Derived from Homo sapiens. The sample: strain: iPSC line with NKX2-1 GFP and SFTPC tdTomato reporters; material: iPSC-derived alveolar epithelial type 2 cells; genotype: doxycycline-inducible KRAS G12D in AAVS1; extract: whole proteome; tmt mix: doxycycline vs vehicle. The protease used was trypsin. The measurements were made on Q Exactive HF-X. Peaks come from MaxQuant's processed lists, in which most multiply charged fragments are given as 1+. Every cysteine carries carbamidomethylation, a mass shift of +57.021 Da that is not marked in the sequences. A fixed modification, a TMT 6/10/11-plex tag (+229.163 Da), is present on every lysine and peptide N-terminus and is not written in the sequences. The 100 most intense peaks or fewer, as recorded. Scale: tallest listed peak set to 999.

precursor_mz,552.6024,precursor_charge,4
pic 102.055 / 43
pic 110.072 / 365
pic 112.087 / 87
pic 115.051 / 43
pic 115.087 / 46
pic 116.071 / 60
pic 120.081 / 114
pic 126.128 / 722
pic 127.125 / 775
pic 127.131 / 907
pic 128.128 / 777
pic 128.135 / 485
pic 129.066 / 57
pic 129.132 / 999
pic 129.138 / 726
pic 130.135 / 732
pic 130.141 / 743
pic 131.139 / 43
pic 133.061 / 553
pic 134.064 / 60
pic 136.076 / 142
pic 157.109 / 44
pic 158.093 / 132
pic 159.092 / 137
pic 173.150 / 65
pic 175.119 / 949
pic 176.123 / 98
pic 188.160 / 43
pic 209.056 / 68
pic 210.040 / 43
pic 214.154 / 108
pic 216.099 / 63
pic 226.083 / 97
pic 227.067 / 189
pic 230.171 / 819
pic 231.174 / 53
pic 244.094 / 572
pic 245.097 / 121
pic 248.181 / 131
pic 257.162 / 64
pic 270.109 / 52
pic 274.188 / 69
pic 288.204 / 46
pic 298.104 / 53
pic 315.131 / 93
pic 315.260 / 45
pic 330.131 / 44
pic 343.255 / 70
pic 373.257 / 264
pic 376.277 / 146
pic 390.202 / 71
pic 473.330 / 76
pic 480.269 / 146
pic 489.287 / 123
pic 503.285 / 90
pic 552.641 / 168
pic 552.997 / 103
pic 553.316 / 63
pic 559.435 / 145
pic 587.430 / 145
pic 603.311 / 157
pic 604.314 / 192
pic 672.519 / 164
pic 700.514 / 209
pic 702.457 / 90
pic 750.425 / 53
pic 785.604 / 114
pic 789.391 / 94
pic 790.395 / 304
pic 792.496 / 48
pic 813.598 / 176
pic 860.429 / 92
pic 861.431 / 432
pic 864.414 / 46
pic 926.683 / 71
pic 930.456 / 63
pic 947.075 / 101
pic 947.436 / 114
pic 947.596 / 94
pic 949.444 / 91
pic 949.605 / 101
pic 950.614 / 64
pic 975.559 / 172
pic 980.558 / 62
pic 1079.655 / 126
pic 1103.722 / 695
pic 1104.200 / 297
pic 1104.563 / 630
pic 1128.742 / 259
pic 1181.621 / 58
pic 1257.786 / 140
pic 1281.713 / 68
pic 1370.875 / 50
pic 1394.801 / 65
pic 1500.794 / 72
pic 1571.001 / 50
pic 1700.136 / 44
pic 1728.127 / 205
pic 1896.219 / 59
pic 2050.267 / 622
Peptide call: KLILSDELKPAHR, probability 99%
Molecular formula: C92[13C]12H178N23[15N]3O25 | Error: +1.6 ppm | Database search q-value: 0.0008 | Protein match: Phosphatidylinositol 4-kinase beta (PI4KB, Q9UBF8) | Protein positions: 238-250 | Measured neutral mass: 2206.380 Da
Marked peaks: 129.132 -> reporter ion, 175.119 -> y1, 127.131 -> reporter ion, 230.171 -> intact tag, 128.128 -> reporter ion, 127.125 -> reporter ion, 130.141 -> reporter ion, 130.135 -> reporter ion, 129.138 -> reporter ion, 126.128 -> reporter ion, 128.135 -> reporter ion, 110.072 -> imm. H, 1104.200 -> precursor(2+), 1128.742 -> b6, 700.514 -> b2, 1728.127 -> b9, 813.598 -> b3, 672.519 -> a2, 480.269 -> y4, 559.435 -> a1, 587.430 -> b1, 1257.786 -> b7, 158.093 -> y1-NH3, 1079.655 -> y7, 785.604 -> a3, 176.123 -> y1 isotope, 112.087 -> imm. R-NH3, 926.683 -> b4, 1281.713 -> y9, 1394.801 -> y10, 1896.219 -> b11, 231.174 -> intact tag isotope, 1370.875 -> b8, 1700.136 -> a9, 157.109 -> y1-H2O, 102.055 -> imm. E, 131.139 -> reporter ion